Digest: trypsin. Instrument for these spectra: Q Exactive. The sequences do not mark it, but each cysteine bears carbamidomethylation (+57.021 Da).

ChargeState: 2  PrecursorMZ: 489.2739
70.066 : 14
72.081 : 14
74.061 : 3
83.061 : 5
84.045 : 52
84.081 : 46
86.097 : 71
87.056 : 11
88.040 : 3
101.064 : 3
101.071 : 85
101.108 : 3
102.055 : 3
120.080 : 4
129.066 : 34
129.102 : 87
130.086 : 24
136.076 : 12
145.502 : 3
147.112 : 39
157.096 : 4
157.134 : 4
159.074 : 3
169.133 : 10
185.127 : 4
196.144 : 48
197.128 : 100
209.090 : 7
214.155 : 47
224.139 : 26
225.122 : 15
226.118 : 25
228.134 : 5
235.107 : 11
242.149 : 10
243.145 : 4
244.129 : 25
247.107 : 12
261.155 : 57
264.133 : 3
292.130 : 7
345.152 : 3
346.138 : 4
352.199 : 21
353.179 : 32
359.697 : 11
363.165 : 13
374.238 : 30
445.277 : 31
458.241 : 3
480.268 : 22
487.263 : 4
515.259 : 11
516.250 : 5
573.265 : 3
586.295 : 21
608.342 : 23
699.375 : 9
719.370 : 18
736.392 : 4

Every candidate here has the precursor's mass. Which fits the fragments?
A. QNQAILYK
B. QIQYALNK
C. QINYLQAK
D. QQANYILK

B

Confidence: 0.99
Annotation:
84.05  immonium Q-NH3
84.08  immonium K-NH3
86.10  immonium L/I
87.06  immonium N
101.07  a1
101.11  immonium K
129.10  y1-H2O
130.09  y1-NH3
136.08  immonium Y
147.11  y1
157.13  internal-AL-CO
185.13  internal-AL
214.16  a2
224.14  b2-H2O
225.12  b2-NH3
228.13  internal-LN
235.11  internal-YA
242.15  b2
243.15  y2-H2O
244.13  y2-NH3
261.16  y2
264.13  internal-QY-CO
292.13  internal-QY
352.20  b3-H2O
353.18  b3-NH3
363.17  internal-QYA
374.24  y3
445.28  y4
480.27  p-H2O²⁺
515.26  b4-H2O
586.30  b5-H2O
608.34  y5
699.38  b6-H2O
719.37  y6-NH3
736.39  y6